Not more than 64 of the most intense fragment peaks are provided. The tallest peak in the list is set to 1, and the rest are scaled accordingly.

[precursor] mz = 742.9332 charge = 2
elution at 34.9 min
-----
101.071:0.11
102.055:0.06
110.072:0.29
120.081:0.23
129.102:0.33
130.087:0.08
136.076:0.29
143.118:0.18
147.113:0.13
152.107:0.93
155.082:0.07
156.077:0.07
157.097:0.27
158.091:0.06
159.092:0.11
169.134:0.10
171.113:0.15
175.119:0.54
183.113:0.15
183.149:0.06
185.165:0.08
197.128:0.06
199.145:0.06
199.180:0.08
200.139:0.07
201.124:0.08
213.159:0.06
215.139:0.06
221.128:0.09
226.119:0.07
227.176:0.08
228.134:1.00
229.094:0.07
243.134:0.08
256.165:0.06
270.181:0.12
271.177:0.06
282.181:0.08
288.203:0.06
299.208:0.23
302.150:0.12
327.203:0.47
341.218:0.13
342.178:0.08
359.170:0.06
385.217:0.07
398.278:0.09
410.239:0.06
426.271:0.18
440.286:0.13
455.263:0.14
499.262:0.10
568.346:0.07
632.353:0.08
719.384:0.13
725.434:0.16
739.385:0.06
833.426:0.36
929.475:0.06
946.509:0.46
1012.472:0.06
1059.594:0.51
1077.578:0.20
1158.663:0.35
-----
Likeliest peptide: GVAVVIINSNFK(+68.03)R, 0.99
Chemical formula: C68H113N19O18
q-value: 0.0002
Observed mass: 1483.852 Da
Order not shown by the fragments: G1-V2, N10-K12
Annotation: 175.119 = y1 | 632.353 = y4 | 719.384 = y5 | 833.426 = y6 | 946.509 = y7 | 1059.594 = y8 | 1158.663 = y9 | 157.097 = b2 | 228.134 = b3 | 327.203 = b4 | 426.271 = b5 | 158.091 = y1-NH3 | 929.475 = y7-NH3 | 129.102 = a2 | 200.139 = a3 | 299.208 = a4 | 398.278 = a5 | 143.118 = VA-CO internal | 171.113 = VA internal | 185.165 = VI-CO internal | 199.145 = VV internal | 199.180 = II-CO internal | 213.159 = VI internal | 227.176 = II internal | 270.181 = VAV internal | 341.218 = IIN internal | 440.286 = VIIN internal | 120.081 = F immonium

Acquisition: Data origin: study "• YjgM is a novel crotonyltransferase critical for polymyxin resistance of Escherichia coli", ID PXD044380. The sample derives from Escherichia coli. Sample details: material: whole-cell protein; genotype: wild type; extract: crotonyl-lysine peptide enrichment. The proteins underwent trypsin digestion. The peptide ions were fragmented by HCD; the mass spectrometer was Q Exactive.